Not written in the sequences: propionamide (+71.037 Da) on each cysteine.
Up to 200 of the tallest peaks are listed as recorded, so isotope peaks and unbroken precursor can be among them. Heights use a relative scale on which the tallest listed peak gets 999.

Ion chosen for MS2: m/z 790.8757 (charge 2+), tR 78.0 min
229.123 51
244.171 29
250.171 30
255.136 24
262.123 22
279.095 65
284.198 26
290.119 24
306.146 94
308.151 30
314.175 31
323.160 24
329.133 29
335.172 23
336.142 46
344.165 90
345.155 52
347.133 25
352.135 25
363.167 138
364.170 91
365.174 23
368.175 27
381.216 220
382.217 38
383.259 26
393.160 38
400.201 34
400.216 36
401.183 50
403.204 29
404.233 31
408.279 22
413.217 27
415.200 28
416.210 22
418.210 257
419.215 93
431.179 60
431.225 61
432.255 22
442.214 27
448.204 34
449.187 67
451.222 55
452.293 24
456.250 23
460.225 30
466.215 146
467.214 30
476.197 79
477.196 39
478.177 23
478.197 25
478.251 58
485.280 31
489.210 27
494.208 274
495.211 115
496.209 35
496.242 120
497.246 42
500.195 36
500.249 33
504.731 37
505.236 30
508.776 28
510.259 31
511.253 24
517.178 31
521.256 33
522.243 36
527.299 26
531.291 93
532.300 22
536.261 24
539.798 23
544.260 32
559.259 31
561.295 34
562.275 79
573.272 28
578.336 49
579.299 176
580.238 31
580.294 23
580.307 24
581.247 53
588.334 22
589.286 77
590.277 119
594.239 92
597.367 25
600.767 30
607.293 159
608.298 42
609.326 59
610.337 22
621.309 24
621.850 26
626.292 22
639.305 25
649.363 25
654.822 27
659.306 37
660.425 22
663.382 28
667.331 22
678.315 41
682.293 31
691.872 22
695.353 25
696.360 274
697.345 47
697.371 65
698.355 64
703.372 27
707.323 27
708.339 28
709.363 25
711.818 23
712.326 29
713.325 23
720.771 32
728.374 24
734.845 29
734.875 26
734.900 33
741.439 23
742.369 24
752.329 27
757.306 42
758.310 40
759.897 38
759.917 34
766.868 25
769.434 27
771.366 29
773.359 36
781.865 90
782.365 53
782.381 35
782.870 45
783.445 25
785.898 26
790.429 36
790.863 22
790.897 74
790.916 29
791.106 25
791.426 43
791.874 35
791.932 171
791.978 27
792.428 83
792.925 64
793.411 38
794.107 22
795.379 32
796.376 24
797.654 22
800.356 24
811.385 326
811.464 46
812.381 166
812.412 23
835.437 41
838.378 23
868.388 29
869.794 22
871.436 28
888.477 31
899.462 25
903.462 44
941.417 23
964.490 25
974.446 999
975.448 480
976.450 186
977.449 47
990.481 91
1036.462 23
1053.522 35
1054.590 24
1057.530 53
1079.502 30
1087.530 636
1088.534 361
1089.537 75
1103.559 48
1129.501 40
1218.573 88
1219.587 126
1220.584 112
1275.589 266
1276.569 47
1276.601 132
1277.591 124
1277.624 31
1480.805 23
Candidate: TGFGMIYDSLDYAK
How sure: 0.99
Formula: C72H105N15O23S; Mass error: +8.9 ppm; Bonds covered: 9 of 13; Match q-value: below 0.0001; Protein match: Small ribosomal subunit protein eS24 (RPS24, P62847); Position in protein: 70-83; Protein's organism: Homo sapiens; Order taken from the database: T1-F3, Y12-K14
Marked peaks: 381.216: y3, 496.242: y4, 609.326: y5, 696.360: y6, 811.385: y7, 974.446: y8, 1087.530: y9, 1218.573: y10, 1275.589: y11, 306.146: b3, 363.167: b4, 494.208: b5, 607.293: b6, 345.155: b4-H2O, 476.197: b5-H2O, 589.286: b6-H2O, 335.172: a4, 466.215: a5, 579.299: a6, 781.865: p-H2O²⁺, 393.160: internal GFGM, 431.179: internal DSLD, 382.217: y3 iso1, 467.214: a5 iso1, 477.196: b5-H2O iso1, 478.197: b5-H2O iso2, 495.211: b5 iso1, 497.246: y4 iso1, 580.307: a6 iso1, 608.298: b6 iso1, 782.365: p-H2O²⁺ iso1, 782.870: p-H2O²⁺ iso2, 812.381: y7 iso1, 975.448: y8 iso1, 976.450: y8 iso2, 977.449: y8 iso3, 1088.534: y9 iso1, 1089.537: y9 iso2, 1219.587: y10 iso1, 1220.584: y10 iso2, 1276.601: y11 iso1

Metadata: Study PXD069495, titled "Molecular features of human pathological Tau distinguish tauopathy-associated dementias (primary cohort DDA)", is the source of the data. The sample under study is from Homo sapiens. Experimental condition: material: cerebral cortex; clinical group: chronic traumatic encephalopathy; extract: sarkosyl-insoluble fraction. The digest was prepared with trypsin. Spectrometer: timsTOF Pro.